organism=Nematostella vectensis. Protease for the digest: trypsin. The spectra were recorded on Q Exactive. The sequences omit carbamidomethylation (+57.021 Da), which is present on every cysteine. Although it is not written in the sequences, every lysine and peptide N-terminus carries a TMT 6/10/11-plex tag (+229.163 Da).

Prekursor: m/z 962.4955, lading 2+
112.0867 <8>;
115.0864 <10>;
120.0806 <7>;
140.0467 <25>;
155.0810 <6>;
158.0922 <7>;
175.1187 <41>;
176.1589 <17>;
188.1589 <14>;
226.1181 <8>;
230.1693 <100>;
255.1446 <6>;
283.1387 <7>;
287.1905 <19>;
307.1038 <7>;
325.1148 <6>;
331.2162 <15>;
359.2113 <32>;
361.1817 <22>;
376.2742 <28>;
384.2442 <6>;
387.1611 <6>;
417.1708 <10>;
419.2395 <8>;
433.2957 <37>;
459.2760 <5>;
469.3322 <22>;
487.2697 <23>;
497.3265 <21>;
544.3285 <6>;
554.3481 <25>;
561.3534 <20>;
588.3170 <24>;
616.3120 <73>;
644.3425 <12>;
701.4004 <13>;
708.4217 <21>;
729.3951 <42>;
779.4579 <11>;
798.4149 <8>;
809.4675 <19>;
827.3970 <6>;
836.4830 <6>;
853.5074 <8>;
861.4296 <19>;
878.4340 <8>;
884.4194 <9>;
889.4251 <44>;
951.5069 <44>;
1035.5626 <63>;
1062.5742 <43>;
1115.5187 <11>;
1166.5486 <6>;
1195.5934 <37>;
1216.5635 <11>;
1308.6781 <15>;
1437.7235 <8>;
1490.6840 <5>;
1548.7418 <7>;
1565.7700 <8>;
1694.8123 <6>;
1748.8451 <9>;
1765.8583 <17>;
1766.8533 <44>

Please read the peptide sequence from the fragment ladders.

Neutral mass 1922.976 Da (precursor m/z 962.4955, 2+).

y series, C-terminal end first, starting from the mass of water plus a proton (19.018):
y1 376.2742: +357.2564 = K(+229.16)
y2 433.2957: +57.0215 = G
y3 561.3534: +128.0577 = Q
y4 708.4217: +147.0683 = F
y5 809.4675: +101.0458 = T
y7 1035.5626: +226.0951 = a gap (could be E + P, in either order)
y8 1195.5934: +160.0308 = C(+57.02)
y9 1308.6781: +113.0847 = L/I
y10 1437.7235: +129.0454 = E
y11 1565.7700: +128.0465 = Q
From the last y ion to the intact peptide (MH+): 358.21 = E with the terminal +229.16

Series: b; read from: N-terminus; start: a proton (1.007):
b1 359.2113: +358.2040 = E with the terminal +229.16
b2 487.2697: +128.0584 = Q
b3 616.3120: +129.0423 = E
b4 729.3951: +113.0831 = L/I
b5 889.4251: +160.0300 = C(+57.02)
b7 1115.5187: +226.0936 = a gap (could be E + P, in either order)
b8 1216.5635: +101.0448 = T

Reading, N- to C-terminus: EQELC{226.0936}TFQGK (unresolved stretches are given as masses). Any L could be I.

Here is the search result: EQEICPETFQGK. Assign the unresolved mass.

PE accounts for the 226.0936 gap (calc. 226.095).
The peptide's calculated mass is 1922.981 Da.

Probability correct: 0.99
Labelled peaks:
mz,ion
230.1693,whole tag
616.3120,b3
1035.5626,y7
889.4251,b5
729.3951,b4
433.2957,y2
1195.5934,y8
359.2113,b1
376.2742,y1
588.3170,a3
487.2697,b2
708.4217,y4
561.3534,y3
861.4296,a5
809.4675,y5
331.2162,a1
1308.6781,y9
701.4004,a4
1115.5187,b7
1216.5635,b8
1565.7700,y11
1437.7235,y10
120.0806,imm. F
544.3285,y3-NH3
459.2760,a2